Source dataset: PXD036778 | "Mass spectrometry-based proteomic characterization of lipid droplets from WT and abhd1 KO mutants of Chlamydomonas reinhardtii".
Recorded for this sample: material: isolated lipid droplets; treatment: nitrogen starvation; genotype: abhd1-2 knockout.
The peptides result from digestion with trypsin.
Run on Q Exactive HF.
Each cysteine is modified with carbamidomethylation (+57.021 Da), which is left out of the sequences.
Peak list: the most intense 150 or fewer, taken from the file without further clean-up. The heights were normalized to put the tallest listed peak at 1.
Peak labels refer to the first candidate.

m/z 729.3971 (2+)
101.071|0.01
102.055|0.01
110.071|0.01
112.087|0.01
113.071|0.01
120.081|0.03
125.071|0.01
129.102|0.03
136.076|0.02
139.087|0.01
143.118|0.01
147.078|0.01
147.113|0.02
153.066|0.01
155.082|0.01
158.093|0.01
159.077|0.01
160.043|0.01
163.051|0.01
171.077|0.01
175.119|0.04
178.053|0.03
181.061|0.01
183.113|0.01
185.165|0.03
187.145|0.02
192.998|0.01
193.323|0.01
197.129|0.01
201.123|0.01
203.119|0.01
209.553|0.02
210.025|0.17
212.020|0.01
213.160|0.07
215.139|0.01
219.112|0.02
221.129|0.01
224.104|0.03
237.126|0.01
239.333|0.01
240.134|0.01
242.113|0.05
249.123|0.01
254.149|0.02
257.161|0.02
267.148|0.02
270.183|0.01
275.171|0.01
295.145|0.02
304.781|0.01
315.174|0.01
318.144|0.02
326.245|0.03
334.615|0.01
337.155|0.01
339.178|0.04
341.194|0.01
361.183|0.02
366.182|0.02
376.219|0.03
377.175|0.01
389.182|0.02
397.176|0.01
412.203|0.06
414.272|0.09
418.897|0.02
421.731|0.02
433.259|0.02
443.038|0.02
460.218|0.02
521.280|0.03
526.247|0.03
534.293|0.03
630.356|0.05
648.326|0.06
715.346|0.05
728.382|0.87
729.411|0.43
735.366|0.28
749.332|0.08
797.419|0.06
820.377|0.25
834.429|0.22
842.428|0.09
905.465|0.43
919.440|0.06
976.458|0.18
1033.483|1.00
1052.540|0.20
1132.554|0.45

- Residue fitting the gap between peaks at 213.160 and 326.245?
  Gap: 113.085 | Match: leucine or isoleucine (L/I) | Residue mass: 113.084

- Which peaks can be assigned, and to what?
  m/z 112.087: Imm-R-NH3
m/z 158.093: y1-NH3
m/z 159.077: int AS
m/z 175.119: y1
m/z 185.165: a2
m/z 213.160: b2
m/z 270.183: int IVG
m/z 326.245: b3
m/z 460.218: y10++
m/z 749.332: y8
m/z 820.377: y9
m/z 919.440: y10
m/z 976.458: y11
m/z 1033.483: y12
m/z 1132.554: y13

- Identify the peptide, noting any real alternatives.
  VLIVGGVAGGASCAAR
Confidence in the match: secure, 99%
Not ruled out: none in contention

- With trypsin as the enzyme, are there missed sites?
  No site was missed.

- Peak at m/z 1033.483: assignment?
  At m/z 1033.483: y12, corresponding to the last 12 residues (GGVAGGASCAAR), charge 1+.

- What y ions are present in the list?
  y1, y8, y9, y10, y11, y12 and y13.

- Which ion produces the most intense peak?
  m/z 1033.483 is identified as y12, representing the last 12 residues (GGVAGGASCAAR), charge 1+.